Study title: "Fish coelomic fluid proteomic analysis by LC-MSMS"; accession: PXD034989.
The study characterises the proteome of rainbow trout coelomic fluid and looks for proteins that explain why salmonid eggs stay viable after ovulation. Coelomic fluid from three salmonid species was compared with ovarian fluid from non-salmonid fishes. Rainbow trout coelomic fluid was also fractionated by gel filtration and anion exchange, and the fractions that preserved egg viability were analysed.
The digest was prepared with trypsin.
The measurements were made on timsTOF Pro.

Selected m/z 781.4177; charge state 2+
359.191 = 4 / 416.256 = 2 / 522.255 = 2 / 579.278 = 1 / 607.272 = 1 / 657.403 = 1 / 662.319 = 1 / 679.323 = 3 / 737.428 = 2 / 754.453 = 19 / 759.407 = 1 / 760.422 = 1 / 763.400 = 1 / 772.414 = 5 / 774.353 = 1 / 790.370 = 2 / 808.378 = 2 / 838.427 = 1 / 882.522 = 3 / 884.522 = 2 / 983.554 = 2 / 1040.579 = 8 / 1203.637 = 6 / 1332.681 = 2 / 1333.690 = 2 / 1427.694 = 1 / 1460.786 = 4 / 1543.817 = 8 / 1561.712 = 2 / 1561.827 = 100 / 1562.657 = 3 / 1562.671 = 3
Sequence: TKEYGTQPQLQIR (99%)
Modifications: none
Calculated mass: 1560.8260 Da
Error: -3.3 ppm
Share of listed intensity explained: 86%
Bond coverage: 9 of 12
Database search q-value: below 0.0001
Measured neutral mass: 1560.821 Da
Order not fixed by the main ion series: Q9-L10, Q11-R13
Annotation: y_3 416.256; y_5 657.403; y_6 754.453; y_7 882.522; y_8 983.554; y_9 1040.579; y_10 1203.637; y_11 1332.681; y_12 1460.786; b_3 359.191; b_4 522.255; b_5 579.278; b_7 808.378; y_6-NH3 737.428; b_6-H2O 662.319; b_7-H2O 790.370; prec-H2O++ 772.414; prec 1561.827; y_11 isotope 1333.690